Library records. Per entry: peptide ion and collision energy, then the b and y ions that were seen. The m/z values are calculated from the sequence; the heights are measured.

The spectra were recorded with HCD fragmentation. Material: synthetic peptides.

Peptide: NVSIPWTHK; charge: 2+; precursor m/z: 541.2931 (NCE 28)
147.113 (3) = y1, 214.119 (44) = b2, 284.172 (9) = y2,
301.151 (10) = b3, 334.679 (6) = y5++, 385.219 (7) = y3,
434.737 (2) = y7++, 484.272 (4) = y8++, 571.299 (4) = y4,
668.352 (100) = y5, 781.436 (12) = y6, 868.468 (94) = y7,
967.536 (1) = y8

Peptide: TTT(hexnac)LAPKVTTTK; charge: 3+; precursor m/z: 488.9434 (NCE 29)
147.113 (9) = y1, 175.108 (7) = y3++, 203.103 (9) = b2,
248.160 (4) = y2, 349.208 (1) = y3, 387.740 (2) = y7++,
423.258 (4) = y8++, 450.256 (4) = y4, 479.800 (4) = y9++,
549.324 (4) = y5, 631.864 (100) = y10++, 774.472 (43) = y7,
845.509 (20) = y8, 958.593 (8) = y9

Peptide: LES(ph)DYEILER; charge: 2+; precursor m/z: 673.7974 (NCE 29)
175.119 (48) = y1, 243.134 (54) = b2, 304.162 (36) = y2,
417.246 (100) = y3, 530.330 (63) = y4, 659.372 (84) = y5,
822.436 (64) = y6, 937.463 (23) = y7, 1104.461 (65) = y8

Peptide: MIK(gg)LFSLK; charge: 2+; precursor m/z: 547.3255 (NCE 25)
147.113 (13) = y1, 245.132 (34) = b2, 260.197 (7) = y2,
347.229 (13) = y3, 425.263 (18) = y6++, 481.805 (16) = y7++,
487.270 (20) = b3, 494.297 (16) = y4, 600.354 (11) = b4,
607.381 (31) = y5, 747.422 (8) = b5, 849.519 (100) = y6,
947.538 (5) = b7, 962.603 (16) = y7

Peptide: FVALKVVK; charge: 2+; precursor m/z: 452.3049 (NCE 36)
147.113 (40) = y1, 246.181 (35) = y2, 247.144 (59) = b2,
293.718 (4) = y5++, 318.181 (25) = b3, 329.237 (12) = y6++,
345.250 (53) = y3, 378.771 (9) = y7++, 431.265 (4) = b4,
473.345 (37) = y4, 559.360 (2) = b5, 586.429 (25) = y5,
657.466 (100) = y6, 756.534 (16) = y7

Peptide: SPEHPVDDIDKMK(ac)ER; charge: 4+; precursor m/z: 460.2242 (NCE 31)
175.119 (12) = y1, 185.092 (3) = b2, 303.157 (3) = y4++,
304.162 (11) = y2, 367.205 (22) = y5++, 424.718 (22) = y6++,
451.194 (11) = b4, 463.234 (33) = y11+++, 474.267 (39) = y3,
481.260 (23) = y7++, 508.921 (23) = y12+++, 538.774 (24) = y8++,
584.286 (22) = y14+++, 596.287 (75) = y9++, 605.308 (61) = y4,
645.822 (26) = y10++, 694.348 (100) = y11++, 733.403 (24) = y5,
762.877 (13) = y12++, 848.429 (33) = y6, 961.514 (4) = y7,
1191.567 (12) = y9, 1290.636 (3) = y10

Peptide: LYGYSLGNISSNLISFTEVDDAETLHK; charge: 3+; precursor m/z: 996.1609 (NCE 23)
277.155 (20) = b2, 284.172 (5) = y2, 334.176 (15) = b3,
497.239 (10) = b4, 498.303 (5) = y4, 584.271 (5) = b5,
629.302 (5) = y11++, 697.356 (15) = b6, 698.383 (10) = y6,
702.836 (5) = y12++, 746.352 (25) = y13++, 813.410 (10) = y7,
868.420 (5) = b8, 916.457 (5) = y16++, 928.437 (25) = y8,
959.973 (10) = y17++, 981.504 (20) = b9, 1003.489 (55) = y18++,
1027.505 (15) = y9, 1060.031 (20) = y19++, 1117.053 (10) = y20++,
1145.563 (100) = y21++, 1156.548 (10) = y10, 1202.106 (25) = y22++,
1245.622 (60) = y23++, 1257.596 (15) = y11, 1269.611 (5) = b12,
1327.153 (5) = y24++, 1355.664 (40) = y25++, 1382.695 (10) = b13,
1404.664 (10) = y12, 1491.696 (25) = y13, 1495.779 (5) = b14

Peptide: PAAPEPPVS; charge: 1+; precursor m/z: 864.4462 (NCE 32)
169.097 (5) = b2, 240.134 (8) = b3, 302.171 (9) = y3,
337.187 (4) = b4, 399.224 (100) = y4, 466.230 (10) = b5,
563.282 (2) = b6, 625.319 (8) = y6, 696.356 (3) = y7,
759.404 (4) = b8